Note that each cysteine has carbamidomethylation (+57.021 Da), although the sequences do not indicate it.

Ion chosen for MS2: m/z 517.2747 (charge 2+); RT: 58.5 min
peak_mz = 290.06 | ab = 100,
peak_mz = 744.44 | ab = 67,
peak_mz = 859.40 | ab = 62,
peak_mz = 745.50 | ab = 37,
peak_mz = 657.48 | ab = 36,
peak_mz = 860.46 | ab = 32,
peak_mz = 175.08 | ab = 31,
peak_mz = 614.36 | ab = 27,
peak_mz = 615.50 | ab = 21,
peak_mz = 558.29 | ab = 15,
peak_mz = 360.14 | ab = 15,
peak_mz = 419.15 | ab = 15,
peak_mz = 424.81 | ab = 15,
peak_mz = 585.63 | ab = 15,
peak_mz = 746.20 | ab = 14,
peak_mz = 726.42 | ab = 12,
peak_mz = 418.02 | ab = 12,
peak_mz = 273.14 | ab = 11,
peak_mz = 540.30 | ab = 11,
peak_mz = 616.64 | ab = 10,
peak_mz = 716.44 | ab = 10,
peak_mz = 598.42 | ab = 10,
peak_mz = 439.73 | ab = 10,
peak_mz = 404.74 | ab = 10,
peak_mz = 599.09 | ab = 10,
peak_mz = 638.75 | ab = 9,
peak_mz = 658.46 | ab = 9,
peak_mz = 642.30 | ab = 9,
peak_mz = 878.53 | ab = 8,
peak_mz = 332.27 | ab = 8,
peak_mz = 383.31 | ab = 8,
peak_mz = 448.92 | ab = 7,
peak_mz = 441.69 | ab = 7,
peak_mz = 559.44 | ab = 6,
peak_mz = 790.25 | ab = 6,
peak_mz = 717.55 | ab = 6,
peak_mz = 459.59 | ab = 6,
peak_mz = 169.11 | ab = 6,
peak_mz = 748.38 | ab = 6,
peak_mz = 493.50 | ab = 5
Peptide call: [Formyl]-FALVREDR
Estimated probability: 0.85
Not ruled out: n/a
Modified residues: formylation on the N-terminus
Molecular formula: C45H72N14O14
Calculated mass: 1032.5352 Da
Matched intensity: 58%
Protein's organism: Homo sapiens
Order taken from the database: F1-L3, V4-R5
Fragment assignments:
mz,ion
175.08,y1
273.14,y2-NH3
290.06,y2
332.27,a3
360.14,b3
419.15,y3
558.29,y4-NH3
559.44,y4-NH3 M+1
726.42,b6-H2O
744.44,b6
745.50,b6 M+1
859.40,b7
860.46,b7 M+1

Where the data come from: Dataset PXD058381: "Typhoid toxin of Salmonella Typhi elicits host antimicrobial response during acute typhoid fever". Sample origin: Homo sapiens. Cleavage enzyme: trypsin. Tandem mass spectra were obtained on LTQ Orbitrap Elite by means of CID fragmentation. Expect fragment mass errors of up to 0.5 m/z.